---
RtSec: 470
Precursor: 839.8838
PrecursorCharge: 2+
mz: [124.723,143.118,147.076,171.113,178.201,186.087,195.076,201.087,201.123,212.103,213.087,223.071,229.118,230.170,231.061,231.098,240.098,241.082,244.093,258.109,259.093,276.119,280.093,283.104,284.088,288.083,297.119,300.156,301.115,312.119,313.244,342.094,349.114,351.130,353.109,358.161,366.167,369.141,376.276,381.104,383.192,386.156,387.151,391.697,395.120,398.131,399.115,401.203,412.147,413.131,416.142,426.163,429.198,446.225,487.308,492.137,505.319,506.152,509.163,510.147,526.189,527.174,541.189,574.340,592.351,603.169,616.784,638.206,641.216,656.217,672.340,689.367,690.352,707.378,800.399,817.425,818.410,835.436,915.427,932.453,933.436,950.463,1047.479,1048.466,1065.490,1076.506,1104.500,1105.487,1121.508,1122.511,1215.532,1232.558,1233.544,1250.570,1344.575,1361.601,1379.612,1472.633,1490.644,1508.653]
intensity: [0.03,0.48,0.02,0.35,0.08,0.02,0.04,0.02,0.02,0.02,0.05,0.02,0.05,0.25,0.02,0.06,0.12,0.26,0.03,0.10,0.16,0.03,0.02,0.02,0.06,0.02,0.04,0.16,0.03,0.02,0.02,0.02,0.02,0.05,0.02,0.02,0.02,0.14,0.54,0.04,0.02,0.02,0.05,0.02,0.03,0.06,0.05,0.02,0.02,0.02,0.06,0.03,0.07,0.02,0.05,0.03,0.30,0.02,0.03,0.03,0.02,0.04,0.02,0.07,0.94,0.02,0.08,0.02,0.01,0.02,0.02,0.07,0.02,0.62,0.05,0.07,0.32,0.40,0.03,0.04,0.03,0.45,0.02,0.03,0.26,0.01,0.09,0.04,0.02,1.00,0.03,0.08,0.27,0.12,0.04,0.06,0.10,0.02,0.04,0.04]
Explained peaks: 143.118 -> a2 | 171.113 -> b2 | 186.087 -> internal QG | 201.123 -> internal VE-CO | 229.118 -> internal VE | 230.170 -> whole tag | 231.061 -> internal DD | 231.098 -> internal EE-CO | 240.098 -> internal EQ-H2O | 241.082 -> internal EE-H2O | 244.093 -> internal DQ | 258.109 -> internal EQ | 259.093 -> internal EE | 288.083 -> internal GDD | 300.156 -> b3 | 301.115 -> internal QGD | 358.161 -> internal VEE | 369.141 -> internal EEQ-H2O | 376.276 -> y1 | 387.151 -> internal EEQ | 401.203 -> a4 | 416.142 -> internal QGDD | 429.198 -> b4 | 487.308 -> y2-H2O | 505.319 -> y2 | 574.340 -> y3-H2O | 592.351 -> y3 | 616.784 -> y9-H2O^2+ | 689.367 -> y4-H2O | 690.352 -> y4-NH3 | 707.378 -> y4 | 817.425 -> y5-H2O | 818.410 -> y5-NH3 | 835.436 -> y5 | 932.453 -> y6-H2O | 933.436 -> y6-NH3 | 950.463 -> y6 | 1047.479 -> y7-H2O | 1048.466 -> y7-NH3 | 1065.490 -> y7 | 1104.500 -> y8-H2O | 1105.487 -> y8-NH3 | 1122.511 -> y8 | 1232.558 -> y9-H2O | 1233.544 -> y9-NH3 | 1250.570 -> y9 | 1361.601 -> y10-H2O | 1379.612 -> y10 | 1490.644 -> y11-H2O | 1508.653 -> y11
Leading candidate: AVEEQGDDQDSEK[TMT6plex]
Confidence: confident
Runners-up: nothing close
Mods: a TMT 6/10/11-plex tag on K13
Chemical formula: C64[13C]4H108N17[15N]O31
Theoretical neutral mass: 1677.7532 Da
Matched intensity: 86%
Bonds covered: 11 of 12
Protein's organism: Mus musculus
Measured neutral mass: 1677.753 Da
Stretches of unproven order: A1-V2

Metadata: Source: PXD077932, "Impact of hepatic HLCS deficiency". The sample was taken from Mus musculus. Experimental condition: run type: fraction series; material: liver; genotype: Hlcs floxed; time: 24 h fasted; tmt mix: eGFP-injected control and iCre-injected Hlcs liver knockout; fraction: 1. The digestion used trypsin. Precursors were fragmented using HCD; instrument: Orbitrap Fusion Lumos.